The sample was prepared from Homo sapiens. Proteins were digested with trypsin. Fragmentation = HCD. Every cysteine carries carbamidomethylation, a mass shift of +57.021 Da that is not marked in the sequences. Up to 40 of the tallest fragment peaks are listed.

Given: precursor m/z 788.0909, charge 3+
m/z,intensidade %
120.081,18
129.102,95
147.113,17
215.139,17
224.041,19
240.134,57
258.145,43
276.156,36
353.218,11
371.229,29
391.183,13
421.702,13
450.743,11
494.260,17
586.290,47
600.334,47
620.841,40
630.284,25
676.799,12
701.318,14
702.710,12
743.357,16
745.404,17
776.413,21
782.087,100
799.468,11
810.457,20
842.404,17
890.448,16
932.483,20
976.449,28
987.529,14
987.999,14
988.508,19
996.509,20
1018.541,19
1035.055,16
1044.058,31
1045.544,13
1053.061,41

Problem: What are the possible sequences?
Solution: EKLQEDKPTFKKEEIKDEK
Probability correct: 99%
Lower-ranked matches: none found

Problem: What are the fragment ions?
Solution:
147.113	y1
276.156	y2
391.183	y3
890.448	y7
1018.541	y8
810.457	y13^2+
932.483	y15^2+
996.509	y16^2+
1053.061	y17^2+
258.145	b2
371.229	b3
743.357	b6
1044.058	b17^2+
129.102	y1-H2O
987.999	y16-NH3^2+
240.134	b2-H2O
353.218	b3-H2O
1035.055	b17-H2O^2+
782.087	p-H2O^3+
120.081	Imm-F
988.508	y16-NH3^2+ isotope

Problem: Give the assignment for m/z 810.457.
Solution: m/z 810.457, ion y13^2+, the last 13 residues (KPTFKKEEIKDEK), charge 2+.

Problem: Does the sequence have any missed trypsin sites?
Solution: 4; cleavage was missed after K2, K11, K12 and K16.

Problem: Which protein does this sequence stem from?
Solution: Caldesmon (CALD1, Q05682), residues 449 to 467.

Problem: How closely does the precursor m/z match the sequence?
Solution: The computed m/z is 788.0882; the error is therefore +3.4 ppm.